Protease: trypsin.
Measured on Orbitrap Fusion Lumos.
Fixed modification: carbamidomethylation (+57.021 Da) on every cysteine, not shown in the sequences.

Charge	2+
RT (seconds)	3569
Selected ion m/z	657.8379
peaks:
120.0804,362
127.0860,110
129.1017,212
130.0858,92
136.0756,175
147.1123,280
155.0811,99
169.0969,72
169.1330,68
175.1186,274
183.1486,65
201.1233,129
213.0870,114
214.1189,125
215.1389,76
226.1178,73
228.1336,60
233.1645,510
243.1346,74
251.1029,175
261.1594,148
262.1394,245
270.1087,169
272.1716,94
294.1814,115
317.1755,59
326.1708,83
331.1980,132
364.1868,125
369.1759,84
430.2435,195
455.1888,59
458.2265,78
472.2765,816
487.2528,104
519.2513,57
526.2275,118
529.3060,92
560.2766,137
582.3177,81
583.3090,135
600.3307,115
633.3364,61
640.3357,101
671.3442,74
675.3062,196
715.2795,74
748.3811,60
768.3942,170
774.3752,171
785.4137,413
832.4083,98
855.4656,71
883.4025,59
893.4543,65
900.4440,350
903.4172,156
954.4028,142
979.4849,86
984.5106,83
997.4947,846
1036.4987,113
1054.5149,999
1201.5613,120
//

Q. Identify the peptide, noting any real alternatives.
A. {"IFGPDGQQPLDK": 0.99}

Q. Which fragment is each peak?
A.
mz,ion
120.0804,immonium F
127.0860,int. GP-CO
129.1017,y1-H2O+
130.0858,y1-NH3+
147.1123,y1+
155.0811,int. GP
213.0870,int. PD
226.1178,int. QP
233.1645,a2+
261.1594,b2+
262.1394,y2+
270.1087,int. GPD
326.1708,int. PLD
472.2765,y4+
519.2513,y10-NH3++
526.2275,int. PDGQQ
582.3177,y5-H2O+
583.3090,y5-NH3+
600.3307,y5+
768.3942,y7-NH3+
785.4137,y7+
900.4440,y8+
979.4849,y9-H2O+
997.4947,y9+
1036.4987,b10-NH3+
1054.5149,y10+

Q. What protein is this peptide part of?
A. 5-oxoprolinase (g.22909, A0A1B6G9H6, Cuerna arida), residues 407 to 418 (not unique: other genes encoding it, 1).